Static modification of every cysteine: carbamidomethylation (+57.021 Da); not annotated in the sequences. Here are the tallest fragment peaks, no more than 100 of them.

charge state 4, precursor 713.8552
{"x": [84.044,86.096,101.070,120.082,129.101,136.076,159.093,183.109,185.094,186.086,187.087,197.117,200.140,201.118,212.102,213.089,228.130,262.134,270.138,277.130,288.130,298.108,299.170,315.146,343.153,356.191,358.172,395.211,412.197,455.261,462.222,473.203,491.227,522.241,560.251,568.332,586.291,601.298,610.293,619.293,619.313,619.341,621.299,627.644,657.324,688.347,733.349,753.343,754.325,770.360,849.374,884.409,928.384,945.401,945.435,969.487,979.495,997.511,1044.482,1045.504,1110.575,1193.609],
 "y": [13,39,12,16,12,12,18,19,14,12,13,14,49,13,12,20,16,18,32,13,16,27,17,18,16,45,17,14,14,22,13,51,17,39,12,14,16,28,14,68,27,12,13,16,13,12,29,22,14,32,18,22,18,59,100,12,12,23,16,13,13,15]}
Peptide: NIQVDEANLLTWQGLIVPDNPPYDK
Assignment confidence: 90%
Other candidates: none found
PTMs: none; Molecular formula: C129H198N32O41; Theoretical neutral mass: 2851.4392 Da; Precursor error: -16.6 ppm; Share of listed intensity explained: 48%; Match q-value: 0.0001; Protein: Ubiquitin-conjugating enzyme E2 L3 (UBE2L3, P68036); Residues: 24-48; Organism: Homo sapiens
Peak assignments:
945.435,y8
473.203,int(PPYD)
200.140,a2
356.191,b3
86.096,imm(L/I)
770.360,b7
733.349,y6
601.298,y5-H2O
619.313,y5
997.511,b9
884.409,b8
753.343,b7-NH3
455.261,b4
159.093,imm(W)
358.172,y6-H2O++
299.170,int(ANL)
1044.482,y9
1193.609,b11-H2O
1110.575,b10
84.044,imm(E-H2O)
129.101,y1-H2O
101.070,imm(Q)
136.076,imm(Y)
979.495,b9-H2O

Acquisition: Species of origin: Homo sapiens. Protein cleavage by trypsin. Spectra were acquired on TripleTOF 5600.